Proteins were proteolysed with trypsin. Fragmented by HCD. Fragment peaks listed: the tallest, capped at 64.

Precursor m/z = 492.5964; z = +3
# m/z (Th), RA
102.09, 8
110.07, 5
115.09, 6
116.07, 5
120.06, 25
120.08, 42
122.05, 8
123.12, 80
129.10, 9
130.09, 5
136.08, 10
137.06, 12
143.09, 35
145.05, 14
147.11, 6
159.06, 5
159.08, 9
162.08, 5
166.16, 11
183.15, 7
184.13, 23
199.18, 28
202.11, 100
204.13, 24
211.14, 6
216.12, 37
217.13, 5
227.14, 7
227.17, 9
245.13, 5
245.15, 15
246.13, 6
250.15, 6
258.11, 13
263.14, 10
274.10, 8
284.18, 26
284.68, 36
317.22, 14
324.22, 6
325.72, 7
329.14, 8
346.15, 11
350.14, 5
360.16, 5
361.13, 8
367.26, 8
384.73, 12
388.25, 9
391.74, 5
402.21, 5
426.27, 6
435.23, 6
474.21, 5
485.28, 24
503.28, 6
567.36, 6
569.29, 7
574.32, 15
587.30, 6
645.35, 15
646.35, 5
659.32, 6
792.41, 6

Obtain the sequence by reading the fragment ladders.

For the precursor at m/z 492.5964 in charge state 3+, the neutral mass is 1474.767 Da.

From a start of water plus a proton (19.018), the y ions read from the C-terminal end:
y1 147.11: +128.09 = K
y2 204.13: +57.02 = G
y3 317.22: +113.09 = L/I
y4 388.25: +71.03 = A
y5 503.28: +115.03 = maybe D
y6 574.32: +71.04 = A
y7 645.35: +71.03 = A
y8 792.41: +147.06 = F
What remains between the final y ion and the whole peptide (MH+)? 683.36 = a gap, left open

We read the b series from the N-terminus, starting from a proton (1.007):
b2 227.17: +226.16 = maybe L/I + L/I
b ion 587.30: +360.13 = a gap, left open

From b 587.30, y 792.41 and the neutral mass: 97.07 = P

Putting the steps together: {226.16}{360.13}PFAA{115.03}ALGK. This is not a full sequence. L stands for leucine or isoleucine, which have the same mass.

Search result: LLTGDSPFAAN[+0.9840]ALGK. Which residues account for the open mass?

226.16 = LL (calculated 226.168)
360.13 = TGDS (calculated 360.128)
115.03 = N[+0.9840] (calculated 115.027)
Peptide mass: 1474.767 Da (calculated).

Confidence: 99%
Matched peaks:
| m/z | ion |
|---|---|
| 120.08 | F immonium |
| 199.18 | a2 |
| 204.13 | y2 |
| 574.32 | y6 |
| 645.35 | y7 |
| 317.22 | y3 |
| 258.11 | internal AAN[+0.9840] |
| 129.10 | y1-H2O |
| 227.17 | b2 |
| 388.25 | y4 |
| 361.13 | internal TGDS |
| 274.10 | internal TGD |
| 329.14 | internal AAN[+0.9840]A |
| 569.29 | b6-H2O |
| 503.28 | y5 |
| 147.11 | y1 |
| 792.41 | y8 |
| 587.30 | b6 |
| 130.09 | y1-NH3 |